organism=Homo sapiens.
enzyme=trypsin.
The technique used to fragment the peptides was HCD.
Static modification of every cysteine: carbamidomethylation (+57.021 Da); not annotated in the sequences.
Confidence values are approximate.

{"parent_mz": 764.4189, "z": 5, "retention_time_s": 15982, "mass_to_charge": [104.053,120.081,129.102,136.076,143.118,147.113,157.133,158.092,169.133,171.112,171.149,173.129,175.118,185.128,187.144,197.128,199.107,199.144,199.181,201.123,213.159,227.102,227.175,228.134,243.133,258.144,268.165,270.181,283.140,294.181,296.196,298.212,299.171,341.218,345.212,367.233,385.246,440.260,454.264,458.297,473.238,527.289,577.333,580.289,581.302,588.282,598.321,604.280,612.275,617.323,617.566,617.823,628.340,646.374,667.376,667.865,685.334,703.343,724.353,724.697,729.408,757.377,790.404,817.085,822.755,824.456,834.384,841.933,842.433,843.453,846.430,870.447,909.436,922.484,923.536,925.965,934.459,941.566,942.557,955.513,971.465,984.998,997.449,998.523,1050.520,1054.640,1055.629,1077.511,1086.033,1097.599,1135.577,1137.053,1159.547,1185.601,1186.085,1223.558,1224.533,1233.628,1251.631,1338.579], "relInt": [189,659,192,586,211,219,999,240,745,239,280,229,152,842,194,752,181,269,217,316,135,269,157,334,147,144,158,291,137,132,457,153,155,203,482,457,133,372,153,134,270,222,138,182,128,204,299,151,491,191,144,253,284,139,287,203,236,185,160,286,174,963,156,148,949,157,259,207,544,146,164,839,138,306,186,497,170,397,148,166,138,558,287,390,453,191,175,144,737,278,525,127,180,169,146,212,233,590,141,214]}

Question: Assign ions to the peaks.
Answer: 175.118: y1 +R | 440.260: y4 +PPA | 527.289: y5 +S | 628.340: y6 +T | 757.377: y7 +E | 998.523: y9 +QI | 1097.599: y10 +V | 617.823: y11²⁺ +H | 667.376: y12²⁺ +V | 841.933: y15²⁺ +PHD | 870.447: y16²⁺ +G | 934.459: y17²⁺ +Q | 984.998: y18²⁺ +T | 1050.520: y19²⁺ +M | 1086.033: y20²⁺ +A | 724.353: y20³⁺ | 1135.577: y21²⁺ +V | 790.404: y22³⁺ +V | 1233.628: y23²⁺ +P | 822.755: y23³⁺ | 846.430: y24³⁺ +A | 185.128: b2 +AL | 298.212: b3 +L | 385.246: b4 +S | 729.408: b8 | 941.566: b10 +LV | 1054.640: b11 +L | 158.092: y1-NH3 | 925.965: y17-NH3²⁺ | 1077.511: y20-NH3²⁺ | 367.233: b4-H2O | 454.264: b5-H2O | 157.133: a2 | 143.118: internal-GL-CO | 169.133: internal-PV-CO | 171.112: internal-GL | 171.149: internal-VV-CO | 173.129: internal-LS-CO | 197.128: internal-PV | 199.144: internal-VV | 199.181: internal-LL-CO | 201.123: internal-LS | 213.159: internal-LV | 227.175: internal-LL | 228.134: internal-LN | 243.133: internal-IE | 258.144: internal-LSG | 268.165: internal-APV | 270.181: internal-GLV | 283.140: internal-NAP | 296.196: internal-PVV | 299.171: internal-LNA | 341.218: internal-LLN | 104.053: Imm-M

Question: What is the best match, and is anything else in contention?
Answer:
1. ALLSSLSGLVLLNAPVVAMTQGPHDVHVQIETSPPAR | confident, 99%
Probably co-isolated: EQLENALGAISLEFESTLPTK (3+), giving 147.113: y1 | 345.212: y3 | 458.297: y4 | 646.374: y6 | 922.484: y8